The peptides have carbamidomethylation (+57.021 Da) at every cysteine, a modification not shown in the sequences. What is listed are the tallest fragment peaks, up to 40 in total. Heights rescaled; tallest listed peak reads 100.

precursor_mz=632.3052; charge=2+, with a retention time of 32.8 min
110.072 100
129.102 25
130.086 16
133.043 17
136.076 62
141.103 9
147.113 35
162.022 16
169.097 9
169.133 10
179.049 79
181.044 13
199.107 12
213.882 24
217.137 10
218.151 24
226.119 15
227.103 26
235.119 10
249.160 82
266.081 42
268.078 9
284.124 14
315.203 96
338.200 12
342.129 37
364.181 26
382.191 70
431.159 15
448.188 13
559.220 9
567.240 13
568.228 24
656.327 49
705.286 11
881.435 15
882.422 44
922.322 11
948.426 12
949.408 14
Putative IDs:
1) LMHPQ[+0.9840]PEDPAK (confidence 95%)
Molecular formula: C55H86N14O18S; Calculated mass: 1262.5965 Da; Precursor mass error: -0.5 ppm; Backbone bonds with an ion: 5 of 10; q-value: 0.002; Species: Mus musculus; Order not fixed by the main ion series: L1-H3, P4-Q5, P6-D8
Ion assignments:
m/z 110.07: imm. H
m/z 129.10: y1-H2O+
m/z 130.09: y1-NH3+
m/z 141.10: internal-PA-CO
m/z 147.11: y1+
m/z 169.10: internal-PA
m/z 199.11: internal-PQ[+0.9840]-CO
m/z 217.14: a2+
m/z 218.15: y2+
m/z 227.10: internal-PQ[+0.9840]
m/z 235.12: internal-HP
m/z 284.12: internal-DPA
m/z 315.20: y3+
m/z 342.13: internal-PED
m/z 364.18: b3-H2O+
m/z 382.19: b3+
m/z 568.23: internal-PQ[+0.9840]PED
m/z 656.33: y6+
m/z 882.42: y8+
m/z 949.41: b8+

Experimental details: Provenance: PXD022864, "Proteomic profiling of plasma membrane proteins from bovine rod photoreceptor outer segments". Species listed for the study: Bos taurus and Mus musculus. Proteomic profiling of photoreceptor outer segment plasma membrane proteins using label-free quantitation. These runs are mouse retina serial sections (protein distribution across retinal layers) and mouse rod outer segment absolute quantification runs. Sample details: material: retina serial section; section number: 3. Enzyme: trypsin. The spectra come from Q Exactive HF, and fragmentation was by HCD.